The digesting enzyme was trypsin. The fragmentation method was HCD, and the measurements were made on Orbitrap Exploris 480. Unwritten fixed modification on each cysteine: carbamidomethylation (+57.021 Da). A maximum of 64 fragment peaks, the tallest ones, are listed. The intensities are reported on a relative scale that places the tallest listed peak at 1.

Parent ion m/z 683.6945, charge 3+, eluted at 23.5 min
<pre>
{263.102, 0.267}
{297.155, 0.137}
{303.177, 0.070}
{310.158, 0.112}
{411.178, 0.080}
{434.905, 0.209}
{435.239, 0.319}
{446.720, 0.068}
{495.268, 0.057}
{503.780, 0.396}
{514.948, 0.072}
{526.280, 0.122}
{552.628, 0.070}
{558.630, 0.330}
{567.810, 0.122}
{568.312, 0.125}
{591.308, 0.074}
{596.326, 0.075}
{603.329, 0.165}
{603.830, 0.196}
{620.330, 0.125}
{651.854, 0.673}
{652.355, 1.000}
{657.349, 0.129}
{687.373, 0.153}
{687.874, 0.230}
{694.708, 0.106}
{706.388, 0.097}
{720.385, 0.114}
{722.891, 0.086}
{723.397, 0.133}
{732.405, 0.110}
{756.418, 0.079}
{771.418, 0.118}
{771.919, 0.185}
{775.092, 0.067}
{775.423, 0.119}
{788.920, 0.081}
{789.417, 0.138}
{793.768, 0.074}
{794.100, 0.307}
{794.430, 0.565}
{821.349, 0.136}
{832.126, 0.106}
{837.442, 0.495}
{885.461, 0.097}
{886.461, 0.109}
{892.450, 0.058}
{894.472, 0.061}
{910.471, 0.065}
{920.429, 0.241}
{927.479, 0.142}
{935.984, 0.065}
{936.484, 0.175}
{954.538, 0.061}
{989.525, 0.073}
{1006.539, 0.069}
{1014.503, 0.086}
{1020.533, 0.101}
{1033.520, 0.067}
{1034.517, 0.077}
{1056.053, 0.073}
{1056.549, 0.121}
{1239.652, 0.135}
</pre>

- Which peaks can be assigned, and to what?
  y2 (303.177), y3 (657.349), y4 (756.418), y5 (885.461), y6 (1014.503), y8 (1239.652), y8^2 (620.330), y10^2 (720.385), y11^2 (788.920), y12^2 (837.442), y12^3 (558.630), y13^3 (596.326), b2 (263.102), y11^2 isotope (789.417), y5 isotope (886.461)

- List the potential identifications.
  FDIPHSLPKEEVK(bio)QR
How sure: highly likely